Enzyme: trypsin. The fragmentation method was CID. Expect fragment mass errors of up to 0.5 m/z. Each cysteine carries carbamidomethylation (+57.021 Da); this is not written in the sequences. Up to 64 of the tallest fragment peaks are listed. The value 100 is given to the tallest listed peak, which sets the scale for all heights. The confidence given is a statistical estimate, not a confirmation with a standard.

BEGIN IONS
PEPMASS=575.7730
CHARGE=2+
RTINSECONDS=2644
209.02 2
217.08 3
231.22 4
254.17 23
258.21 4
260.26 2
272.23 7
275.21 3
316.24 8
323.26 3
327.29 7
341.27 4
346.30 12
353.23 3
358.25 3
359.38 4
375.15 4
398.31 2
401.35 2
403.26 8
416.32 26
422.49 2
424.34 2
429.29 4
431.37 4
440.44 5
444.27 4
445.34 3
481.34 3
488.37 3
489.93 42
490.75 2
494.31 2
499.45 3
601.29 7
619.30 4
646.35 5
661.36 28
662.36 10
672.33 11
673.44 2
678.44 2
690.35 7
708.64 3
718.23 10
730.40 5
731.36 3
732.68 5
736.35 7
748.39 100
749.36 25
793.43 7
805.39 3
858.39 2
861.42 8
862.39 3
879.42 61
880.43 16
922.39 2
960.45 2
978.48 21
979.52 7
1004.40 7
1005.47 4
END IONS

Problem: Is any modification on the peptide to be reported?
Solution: No, none to report.

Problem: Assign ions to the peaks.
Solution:
b3-H2O: 254.17
b3: 272.23
y2: 275.21
y3: 346.30
b4: 403.26
y4-NH3: 444.27
y9++: 489.93
b6-H2O: 601.29
b6: 619.30
y6: 661.36
y6 iso1: 662.36
b7-H2O: 672.33
b7-H2O iso1: 673.44
b7: 690.35
y7-H2O: 730.40
y7: 748.39
y7 iso1: 749.36
b8: 805.39
b9-H2O: 858.39
y8-H2O: 861.42
y8: 879.42
y8 iso1: 880.43
y9-H2O: 960.45
y9: 978.48
y9 iso1: 979.52
b10: 1004.40
b10 iso1: 1005.47

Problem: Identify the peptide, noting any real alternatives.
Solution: ATVMSEADAQK
Confidence: near certain

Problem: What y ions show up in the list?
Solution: y2, y3, y6, y7, y8 and y9.